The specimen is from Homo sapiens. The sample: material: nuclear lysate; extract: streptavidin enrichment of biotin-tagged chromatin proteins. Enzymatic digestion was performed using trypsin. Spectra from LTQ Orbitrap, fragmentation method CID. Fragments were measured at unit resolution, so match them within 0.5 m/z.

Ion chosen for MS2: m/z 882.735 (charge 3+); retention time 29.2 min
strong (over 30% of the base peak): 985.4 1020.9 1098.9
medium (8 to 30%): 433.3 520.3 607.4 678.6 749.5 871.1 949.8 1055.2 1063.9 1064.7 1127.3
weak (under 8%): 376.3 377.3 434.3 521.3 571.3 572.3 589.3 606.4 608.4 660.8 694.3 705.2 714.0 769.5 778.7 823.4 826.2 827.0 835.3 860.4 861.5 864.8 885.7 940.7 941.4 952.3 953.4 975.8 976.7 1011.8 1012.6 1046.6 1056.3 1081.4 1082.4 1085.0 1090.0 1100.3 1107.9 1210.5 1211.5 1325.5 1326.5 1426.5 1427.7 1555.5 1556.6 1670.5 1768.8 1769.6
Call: (+229.16)-FDSDEEEEDTENVEAASSGK(+229.16)
P(correct): 0.99
PTMs: a TMT 6/10/11-plex tag on the N-terminus and a TMT 6/10/11-plex tag on K20
Calculated monoisotopic mass: 2645.1870 Da
Protein match: Arginine/serine-rich protein PNISR (PNISR, Q8TF01)
Protein positions: 288-307
Organism: Homo sapiens
Observed mass: 2645.183 Da
Order taken from the database: F1-D4
Peak labels:
ion	m/z
y1	376.3
y2	433.3
y2 13C	434.3
y3	520.3
y3 13C	521.3
y4-H2O	589.3
y4	607.4
y4 13C	608.4
y5	678.6
b4	694.3
b10^2	714.0
y6	749.5
b5	823.4
b12^2	835.3
y7-H2O	860.4
b14^2	949.8
b6	952.3
b6 13C	953.4
b16^2	1020.9
b17-H2O^2	1055.2
b17^2	1063.9
b7	1081.4
b7 13C	1082.4
b18-H2O^2	1098.9
b8	1210.5
b8 13C	1211.5
b9	1325.5
b9 13C	1326.5
b10	1426.5
b10 13C	1427.7
b11	1555.5
b11 13C	1556.6
b13	1768.8
b13 13C	1769.6